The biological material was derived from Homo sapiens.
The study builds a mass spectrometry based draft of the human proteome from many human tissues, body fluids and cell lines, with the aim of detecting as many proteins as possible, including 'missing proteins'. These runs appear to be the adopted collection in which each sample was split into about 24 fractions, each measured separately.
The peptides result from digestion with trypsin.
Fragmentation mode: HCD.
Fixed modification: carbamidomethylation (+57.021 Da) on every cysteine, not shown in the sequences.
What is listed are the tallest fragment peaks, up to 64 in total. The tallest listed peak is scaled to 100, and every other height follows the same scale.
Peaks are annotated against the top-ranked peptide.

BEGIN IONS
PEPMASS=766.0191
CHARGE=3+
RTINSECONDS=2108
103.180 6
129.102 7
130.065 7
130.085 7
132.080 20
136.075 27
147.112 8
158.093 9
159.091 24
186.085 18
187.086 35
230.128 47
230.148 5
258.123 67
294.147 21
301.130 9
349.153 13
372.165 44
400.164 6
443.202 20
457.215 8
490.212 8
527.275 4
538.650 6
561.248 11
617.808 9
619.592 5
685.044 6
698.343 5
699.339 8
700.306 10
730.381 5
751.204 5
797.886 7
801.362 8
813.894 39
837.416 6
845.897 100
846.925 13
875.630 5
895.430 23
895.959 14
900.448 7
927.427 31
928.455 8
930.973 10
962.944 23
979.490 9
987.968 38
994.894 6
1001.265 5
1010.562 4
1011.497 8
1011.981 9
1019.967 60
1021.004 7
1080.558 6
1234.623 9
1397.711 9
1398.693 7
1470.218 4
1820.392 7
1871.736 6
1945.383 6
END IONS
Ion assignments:
m/z 129.102: y1-18
m/z 130.085: y1-17
m/z 136.075: imm. Y
m/z 147.112: y1
m/z 158.093: internal NA-28
m/z 159.091: imm. W
m/z 186.085: internal NA
m/z 230.128: a2
m/z 230.148: y2-64
m/z 258.123: b2
m/z 294.147: y2
m/z 301.130: internal WN
m/z 372.165: b3
m/z 443.202: b4
m/z 813.894: y13-64(2+)
m/z 845.897: y13(2+)
m/z 895.430: y14-64(2+)
m/z 927.427: y14(2+)
m/z 962.944: y15(2+)
m/z 987.968: y16-64(2+)
m/z 1019.967: y16(2+)
What it could be: {"AWNAYPYCRTIVTNEYM(+15.99)K": "45%", "AWNAYPYCRTVITNEYM(+15.99)K": "45%"}
The fragments do not clearly separate these candidates.